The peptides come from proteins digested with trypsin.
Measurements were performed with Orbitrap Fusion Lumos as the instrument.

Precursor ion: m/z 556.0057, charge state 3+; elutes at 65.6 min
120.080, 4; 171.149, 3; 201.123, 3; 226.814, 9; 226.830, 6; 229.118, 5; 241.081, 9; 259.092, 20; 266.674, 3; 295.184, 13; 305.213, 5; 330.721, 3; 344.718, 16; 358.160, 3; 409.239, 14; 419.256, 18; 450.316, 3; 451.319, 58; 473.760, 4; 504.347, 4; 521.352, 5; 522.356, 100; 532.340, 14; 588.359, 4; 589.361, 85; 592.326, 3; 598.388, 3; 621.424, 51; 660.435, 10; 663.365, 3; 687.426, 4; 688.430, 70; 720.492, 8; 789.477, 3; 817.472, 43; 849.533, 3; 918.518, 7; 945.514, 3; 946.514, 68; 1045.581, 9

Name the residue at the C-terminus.
Lysine, K.

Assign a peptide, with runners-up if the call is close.
(tmtpro)-NLGVEEVVAK(tmtpro) (secure)

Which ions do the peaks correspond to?
201.123	internal VE-CO
229.118	internal VE
241.081	internal EE-H2O
259.092	internal EE
305.213	tag ion
358.160	internal VEE
419.256	b1
451.319	y1
504.347	a2
522.356	y2
532.340	b2
589.361	b3
621.424	y3
660.435	a4
688.430	b4
720.492	y4
789.477	a5
817.472	b5
849.533	y5
918.518	a6
946.514	b6
1045.581	b7

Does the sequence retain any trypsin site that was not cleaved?
Missed sites: 0.

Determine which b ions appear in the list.
b1, b2, b3, b4, b5, b6 and b7.